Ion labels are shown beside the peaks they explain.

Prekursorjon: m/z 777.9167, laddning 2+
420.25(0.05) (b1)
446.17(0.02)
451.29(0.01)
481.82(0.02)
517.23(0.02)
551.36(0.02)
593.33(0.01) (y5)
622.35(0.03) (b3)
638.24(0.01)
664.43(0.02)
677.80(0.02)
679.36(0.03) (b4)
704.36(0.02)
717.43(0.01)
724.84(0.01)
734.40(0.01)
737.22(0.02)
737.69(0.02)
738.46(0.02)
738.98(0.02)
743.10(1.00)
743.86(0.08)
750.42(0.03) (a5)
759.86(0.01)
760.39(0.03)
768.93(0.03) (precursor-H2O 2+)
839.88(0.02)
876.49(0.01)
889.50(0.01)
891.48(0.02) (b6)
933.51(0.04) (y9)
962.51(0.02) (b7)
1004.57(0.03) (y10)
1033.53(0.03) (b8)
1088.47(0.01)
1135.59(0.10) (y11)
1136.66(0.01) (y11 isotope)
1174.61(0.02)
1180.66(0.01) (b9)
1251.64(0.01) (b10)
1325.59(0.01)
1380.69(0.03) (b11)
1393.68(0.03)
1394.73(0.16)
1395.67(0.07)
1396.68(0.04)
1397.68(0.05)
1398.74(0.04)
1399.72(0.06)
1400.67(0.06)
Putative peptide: [TMTpro]-DMAGVLAAFAER
How sure: 99%
PTMs: a TMTpro tag on the N-terminus | Monoisotopic mass: 1553.8197 Da | Precursor error: -0.5 ppm | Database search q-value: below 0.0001 | Neutral mass: 1553.819 Da | Residues the ladder does not order: V5-L6

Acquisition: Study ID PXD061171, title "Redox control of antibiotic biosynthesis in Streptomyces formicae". Organism(s): Streptomyces formicae. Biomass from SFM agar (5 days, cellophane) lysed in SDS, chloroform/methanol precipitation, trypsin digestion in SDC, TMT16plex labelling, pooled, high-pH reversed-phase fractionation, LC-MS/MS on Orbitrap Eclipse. Conditions of this sample: material: whole-cell biomass; medium: SFM agar; time: 5 days growth. Digestion: trypsin. The peptide ions were fragmented by CID; the mass spectrometer was Orbitrap Eclipse. Fragment m/z values are accurate only to about 0.5.